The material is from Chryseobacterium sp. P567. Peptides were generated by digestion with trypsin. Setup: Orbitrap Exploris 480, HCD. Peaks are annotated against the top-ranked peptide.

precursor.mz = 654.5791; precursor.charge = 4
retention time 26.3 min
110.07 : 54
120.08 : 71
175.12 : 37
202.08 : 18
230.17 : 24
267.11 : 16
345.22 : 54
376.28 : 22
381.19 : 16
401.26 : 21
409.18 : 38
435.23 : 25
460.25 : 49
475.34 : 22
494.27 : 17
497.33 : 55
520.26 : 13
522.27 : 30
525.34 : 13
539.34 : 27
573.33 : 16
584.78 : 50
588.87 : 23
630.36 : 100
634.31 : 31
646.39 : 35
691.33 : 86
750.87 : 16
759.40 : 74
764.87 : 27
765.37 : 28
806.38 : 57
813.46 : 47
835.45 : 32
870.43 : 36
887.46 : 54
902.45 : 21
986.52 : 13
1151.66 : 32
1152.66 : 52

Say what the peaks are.
| m/z | ion |
|---|---|
| 110.07 | Imm-H |
| 120.08 | Imm-F |
| 175.12 | y1 |
| 267.11 | internal EH |
| 345.22 | y3 |
| 381.19 | a4 |
| 409.18 | b4 |
| 435.23 | y8-H2O++ |
| 460.25 | y4 |
| 494.27 | a5 |
| 520.26 | b10++ |
| 522.27 | b5 |
| 573.33 | y5 |
| 584.78 | b11++ |
| 630.36 | y6 |
| 634.31 | b12++ |
| 691.33 | b13++ |
| 759.40 | y7 |
| 764.87 | b14++ |
| 765.37 | b14++ 13C |
| 806.38 | b15-H2O++ |
| 870.43 | y8-NH3 |
| 887.46 | y8 |
| 902.45 | b9 |
| 986.52 | y9 |

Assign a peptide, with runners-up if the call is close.
AAEHIGSVHHEVNFTVQEGLDAVR - very strong, 99%

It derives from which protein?
asparagine synthase (glutamine-hydrolyzing) (EG352_20065, A0AAD0YZP2, Chryseobacterium indologenes), residues 287 to 310 (shared; other genes: 4).

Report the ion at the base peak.
m/z: 630.36 | Ion: y6 | Description: the last 6 residues (GLDAVR), charge 1+

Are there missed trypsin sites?
No, none.